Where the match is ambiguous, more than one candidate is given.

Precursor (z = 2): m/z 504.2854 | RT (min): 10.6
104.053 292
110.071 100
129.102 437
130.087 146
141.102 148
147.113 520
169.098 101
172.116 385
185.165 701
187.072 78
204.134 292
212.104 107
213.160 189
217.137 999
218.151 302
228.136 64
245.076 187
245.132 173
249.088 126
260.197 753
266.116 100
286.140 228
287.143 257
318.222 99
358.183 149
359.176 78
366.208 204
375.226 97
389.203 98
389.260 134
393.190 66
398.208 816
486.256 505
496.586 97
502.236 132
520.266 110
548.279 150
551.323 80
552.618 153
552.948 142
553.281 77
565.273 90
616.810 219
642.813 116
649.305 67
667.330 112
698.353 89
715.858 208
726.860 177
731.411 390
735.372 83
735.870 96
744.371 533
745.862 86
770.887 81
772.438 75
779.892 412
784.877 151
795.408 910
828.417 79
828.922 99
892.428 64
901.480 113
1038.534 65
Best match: IVPM(+15.99)KEFK
Certainty: 98%
Not ruled out: none
Modified residues: oxidation on M4 | Chemical formula: C47H78N10O12S | Calculated mass: 1006.5521 Da | Precursor error: +4.1 ppm | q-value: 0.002 | Source protein: peptidylprolyl isomerase (slyD, Q6LZQ2) | Position in protein: 89-96 | Protein's organism: Methanococcus maripaludis | Residues the ladder does not order: I1-V2, K5-F7
Peaks accounted for: 795.408 = y6, 398.208 = y6++, 185.165 = a2, 147.113 = y1, 129.102 = y1-H2O, 731.411 = y6-CH4SO, 104.053 = M immonium, 366.208 = y6-CH4SO++, 213.160 = b2, 130.087 = y1-NH3, 502.236 = PM(+15.99)KE internal, 389.203 = y6-H2O++, 698.353 = y5, 551.323 = y4, 649.305 = PM(+15.99)KEF internal
Probable co-eluting peptide: MINPAGPTHGHEIRPSDGK (4+, m/z 504.25): 204.134 = y2, 245.132 = b2, 359.176 = b3, 772.438 = y7, 901.480 = y8, 1038.534 = y9

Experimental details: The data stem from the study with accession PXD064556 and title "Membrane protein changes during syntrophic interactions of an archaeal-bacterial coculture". Species listed for the study: Nitratidesulfovibrio vulgaris str. Hildenborough and Methanococcus maripaludis S2. Enzyme used for proteolysis: trypsin. Instrument and fragmentation method: Orbitrap Exploris 480, HCD.